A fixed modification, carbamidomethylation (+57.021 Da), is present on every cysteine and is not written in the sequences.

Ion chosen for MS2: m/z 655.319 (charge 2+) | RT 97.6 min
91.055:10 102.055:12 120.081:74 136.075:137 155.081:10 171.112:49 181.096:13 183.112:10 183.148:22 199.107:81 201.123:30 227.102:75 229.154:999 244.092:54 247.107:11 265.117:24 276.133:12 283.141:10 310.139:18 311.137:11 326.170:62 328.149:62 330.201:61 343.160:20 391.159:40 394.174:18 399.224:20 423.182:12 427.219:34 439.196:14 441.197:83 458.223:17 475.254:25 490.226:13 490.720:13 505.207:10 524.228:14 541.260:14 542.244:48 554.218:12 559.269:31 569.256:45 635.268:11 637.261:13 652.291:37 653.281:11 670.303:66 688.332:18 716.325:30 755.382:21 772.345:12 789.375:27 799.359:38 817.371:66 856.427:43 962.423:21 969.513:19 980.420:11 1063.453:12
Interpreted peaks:
- y2, 229.154
- immonium Y, 136.075
- PEVD internal, 441.197
- b2, 199.107
- PE internal, 227.102
- immonium F, 120.081
- b6, 670.303
- b7, 817.371
- PEV internal, 326.170
- b3, 328.149
- y3, 330.201
- DQ internal, 244.092
- a2, 171.112
- b5, 542.244
- PEVDQ internal, 569.256
- DQF internal, 391.159
- b7-H2O, 799.359
- b6-H2O, 652.291
- b4, 427.219
- PEVDQF internal, 716.325
- a7, 789.375
- y4-H2O, 475.254
- YT internal, 265.117
- b8-H2O, 962.423
- a4, 399.224
- VDQ internal, 343.160
- b3-H2O, 310.139
- QFY internal, 439.196
- b5-H2O, 524.228
- b2-H2O, 181.096
- VDQF internal, 490.226
- immonium E, 102.055
- QF internal, 276.133
- YT-H2O internal, 247.107
- FY internal, 311.137
- b6-NH3, 653.281
- FY-CO internal, 283.141
Best candidate: TPEVDQFYTPL
Conf.: confident
Mods: none
Calculated mass: 1308.6238 Da
Explained intensity: 87%
Backbone bonds with an ion: 8 of 10
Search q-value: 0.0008
Measured neutral mass: 1308.623 Da
Peptide ends: one end was not made by the enzyme

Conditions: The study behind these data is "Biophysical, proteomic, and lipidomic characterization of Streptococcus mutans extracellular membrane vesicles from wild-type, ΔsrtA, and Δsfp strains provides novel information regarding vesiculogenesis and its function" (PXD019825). Material from Streptococcus mutans serotype C was analysed. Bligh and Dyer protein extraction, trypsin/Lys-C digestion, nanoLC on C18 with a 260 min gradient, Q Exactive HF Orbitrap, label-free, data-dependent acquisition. Peptides were generated by digestion with trypsin. The instrument used was Q Exactive HF.